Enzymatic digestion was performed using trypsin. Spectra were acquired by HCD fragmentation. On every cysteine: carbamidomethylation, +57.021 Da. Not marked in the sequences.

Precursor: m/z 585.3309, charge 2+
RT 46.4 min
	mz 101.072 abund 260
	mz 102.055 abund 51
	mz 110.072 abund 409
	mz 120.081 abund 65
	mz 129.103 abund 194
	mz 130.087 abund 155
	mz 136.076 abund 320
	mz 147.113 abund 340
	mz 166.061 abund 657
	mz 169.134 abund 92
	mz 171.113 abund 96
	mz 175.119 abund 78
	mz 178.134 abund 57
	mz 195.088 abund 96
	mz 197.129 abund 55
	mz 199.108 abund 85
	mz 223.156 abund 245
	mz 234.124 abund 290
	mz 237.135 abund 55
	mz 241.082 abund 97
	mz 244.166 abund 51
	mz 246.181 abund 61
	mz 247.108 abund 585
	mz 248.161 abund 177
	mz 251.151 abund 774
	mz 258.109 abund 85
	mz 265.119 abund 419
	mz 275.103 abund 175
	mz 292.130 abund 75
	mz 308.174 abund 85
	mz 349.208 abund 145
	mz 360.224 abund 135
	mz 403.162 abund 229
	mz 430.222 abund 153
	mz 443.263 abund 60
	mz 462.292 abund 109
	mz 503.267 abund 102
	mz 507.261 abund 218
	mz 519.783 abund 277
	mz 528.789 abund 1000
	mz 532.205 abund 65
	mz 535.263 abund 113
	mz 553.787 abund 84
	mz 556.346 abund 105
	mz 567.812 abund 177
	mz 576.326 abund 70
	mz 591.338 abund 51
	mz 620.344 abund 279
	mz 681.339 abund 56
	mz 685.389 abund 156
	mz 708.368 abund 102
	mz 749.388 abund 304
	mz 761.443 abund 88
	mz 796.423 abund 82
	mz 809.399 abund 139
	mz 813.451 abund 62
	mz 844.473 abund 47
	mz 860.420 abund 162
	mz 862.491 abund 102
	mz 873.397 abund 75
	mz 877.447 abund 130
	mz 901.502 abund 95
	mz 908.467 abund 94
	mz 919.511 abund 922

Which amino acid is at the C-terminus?
K (lysine).

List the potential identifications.
IHGTGLELTTK
Assignment confidence: confident

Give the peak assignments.
y1 = 147.11; y2 = 248.16; y3 = 349.21; y4 = 462.29; y5 = 591.34; y7 = 761.44; y8 = 862.49; y9 = 919.51; y10++ = 528.79; b2 = 251.15; b3 = 308.17; b7 = 708.37; y1-H2O = 129.10; y1-NH3 = 130.09; y8-H2O = 844.47; y9-H2O = 901.50; y10-H2O++ = 519.78; a2 = 223.16; parent-H2O++ = 576.33; int GL = 171.11; int HG = 195.09; immonium E = 102.06; immonium H = 110.07

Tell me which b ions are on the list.
b2, b3 and b7.

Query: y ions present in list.
y1, y2, y3, y4, y5, y7, y8, y9 and y10.